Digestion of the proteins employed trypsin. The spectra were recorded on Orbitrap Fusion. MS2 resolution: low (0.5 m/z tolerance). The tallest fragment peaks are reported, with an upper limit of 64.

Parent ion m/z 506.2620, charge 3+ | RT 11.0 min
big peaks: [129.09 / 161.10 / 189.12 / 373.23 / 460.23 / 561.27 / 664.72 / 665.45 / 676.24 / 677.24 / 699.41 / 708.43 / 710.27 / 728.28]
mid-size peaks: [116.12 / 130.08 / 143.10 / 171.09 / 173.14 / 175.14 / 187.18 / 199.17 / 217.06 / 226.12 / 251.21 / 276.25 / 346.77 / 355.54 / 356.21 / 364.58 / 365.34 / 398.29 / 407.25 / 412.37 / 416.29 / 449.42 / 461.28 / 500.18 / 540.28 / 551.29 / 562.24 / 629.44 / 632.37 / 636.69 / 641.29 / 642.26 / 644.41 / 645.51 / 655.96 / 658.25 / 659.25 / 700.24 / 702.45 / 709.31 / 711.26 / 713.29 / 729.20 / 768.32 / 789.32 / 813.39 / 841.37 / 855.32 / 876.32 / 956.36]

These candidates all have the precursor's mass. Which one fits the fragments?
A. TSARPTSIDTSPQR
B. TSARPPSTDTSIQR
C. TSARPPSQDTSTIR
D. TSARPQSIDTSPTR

Option D, TSARPQSIDTSPTR. b and y ion matches: 8 for A, 7 for B, 8 for C and 20 for D.

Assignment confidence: 99%
Fragment assignments:
161.10,a2
171.09,b2-H2O
175.14,y1
187.18,y3²⁺
189.12,b2
276.25,y2
364.58,b7²⁺
373.23,y3
398.29,b4-H2O
412.37,b8-H2O²⁺
416.29,b4
460.23,y4
461.28,y4 M+1
551.29,y10²⁺
561.27,y5
562.24,y5 M+1
629.44,y11²⁺
641.29,b6
642.26,b6 M+1
655.96,y12-H2O²⁺
658.25,y6-H2O
664.72,y12²⁺
676.24,y6
677.24,y6 M+1
708.43,y13²⁺
728.28,b7
729.20,b7 M+1
789.32,y7
841.37,b8
876.32,y8
956.36,b9